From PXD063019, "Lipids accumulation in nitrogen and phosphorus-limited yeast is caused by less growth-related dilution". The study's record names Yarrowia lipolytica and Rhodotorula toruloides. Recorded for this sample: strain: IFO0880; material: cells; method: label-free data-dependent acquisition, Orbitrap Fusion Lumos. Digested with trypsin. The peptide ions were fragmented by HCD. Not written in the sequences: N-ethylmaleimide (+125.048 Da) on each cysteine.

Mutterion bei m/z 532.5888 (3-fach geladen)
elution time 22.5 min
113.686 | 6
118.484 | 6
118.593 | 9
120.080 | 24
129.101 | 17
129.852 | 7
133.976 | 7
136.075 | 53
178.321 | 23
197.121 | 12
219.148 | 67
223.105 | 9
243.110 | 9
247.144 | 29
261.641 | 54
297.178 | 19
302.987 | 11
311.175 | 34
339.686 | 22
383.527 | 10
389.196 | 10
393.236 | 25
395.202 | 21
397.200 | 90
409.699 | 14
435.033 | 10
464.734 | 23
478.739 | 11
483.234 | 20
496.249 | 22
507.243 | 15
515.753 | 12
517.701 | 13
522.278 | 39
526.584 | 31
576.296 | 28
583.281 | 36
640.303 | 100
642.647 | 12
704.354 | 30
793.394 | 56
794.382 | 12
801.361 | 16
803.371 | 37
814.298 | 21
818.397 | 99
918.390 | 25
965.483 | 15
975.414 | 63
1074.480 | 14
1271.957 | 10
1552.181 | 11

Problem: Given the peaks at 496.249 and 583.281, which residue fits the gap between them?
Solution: A difference of 87.032 is observed; it matches serine (S), residue mass 87.032.

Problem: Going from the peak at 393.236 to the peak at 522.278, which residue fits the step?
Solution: The observed gap, 129.042, agrees with the residue mass of glutamate (E), 129.043.

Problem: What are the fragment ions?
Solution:
y3 +GYR	395.202
y4 +T	496.249
y5 +S	583.281
y6 +G	640.303
y7 +Y	803.371
y8 +D	918.390
y9 +G	975.414
y10 +V	1074.480
b3 +RVH	393.236
b3++	197.121
b4 +E	522.278
b4++	261.641
b5++ +V	311.175
b6++ +G	339.686
b7 +D	793.394
b7++	397.200
b8++ +Y	478.739
b9++ +G	507.243
b2-NH3++	120.080
parent-H2O+++	526.584
Y immonium	136.075

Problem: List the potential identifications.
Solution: RVHEVGDYGSTGYR - confident

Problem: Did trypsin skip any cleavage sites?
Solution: Yes, 1; the enzyme did not cut after R1.

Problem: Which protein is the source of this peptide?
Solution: phenylalanine--tRNA ligase (Rt10032_c01g0063, A0A511K7R0, Rhodotorula toruloides), residues 326 to 339; it is shared, with other genes numbering 2.

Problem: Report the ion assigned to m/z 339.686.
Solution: It is b6++ at m/z 339.686: the first 6 residues (RVHEVG), charge 2+.

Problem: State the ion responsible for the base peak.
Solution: m/z 640.303 represents y6, namely the last 6 residues (GSTGYR), charge 1+.